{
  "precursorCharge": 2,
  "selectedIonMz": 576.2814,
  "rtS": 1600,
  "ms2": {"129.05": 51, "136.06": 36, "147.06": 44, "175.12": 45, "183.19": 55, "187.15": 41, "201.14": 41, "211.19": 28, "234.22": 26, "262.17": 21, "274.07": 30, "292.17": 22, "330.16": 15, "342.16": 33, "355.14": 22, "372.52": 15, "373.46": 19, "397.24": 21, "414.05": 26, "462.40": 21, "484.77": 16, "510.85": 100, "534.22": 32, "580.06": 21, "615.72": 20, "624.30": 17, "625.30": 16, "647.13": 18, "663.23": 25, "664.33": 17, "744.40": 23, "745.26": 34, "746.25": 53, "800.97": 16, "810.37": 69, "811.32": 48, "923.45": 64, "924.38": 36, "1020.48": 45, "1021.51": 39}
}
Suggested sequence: MPLFEHYSK, probability 0.99
Monoisotopic mass: 1150.5481 Da
Precursor mass error: +0.1 ppm
Backbone bonds with an ion: 8 of 8
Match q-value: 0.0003
Protein: Cytosol aminopeptidase (lap3.L, A0A974I2Y8)
Residues: 431-439
Species: Xenopus laevis
Measured neutral mass: 1150.548 Da
Explained peaks:
510.85	y8²⁺
810.37	y6
923.45	y7
129.05	y1-H2O
1020.48	y8
147.06	y1
201.14	a2
136.06	imm Y
924.38	y7 isotope
342.16	b3
534.22	y4
211.19	b2-H2O
234.22	y2
663.23	y5
397.24	y3
462.40	y7²⁺

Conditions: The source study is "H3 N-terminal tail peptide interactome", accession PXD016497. The sample was prepared from Xenopus laevis. Sample conditions: material: egg extract; extract: biotinylated H3.3 N-terminal tail peptide pull-down, streptavidin beads. The peptides result from digestion with trypsin. Peptides were fragmented with HCD and the spectra were recorded on Orbitrap Fusion. MS2 resolution: low (0.5 m/z tolerance).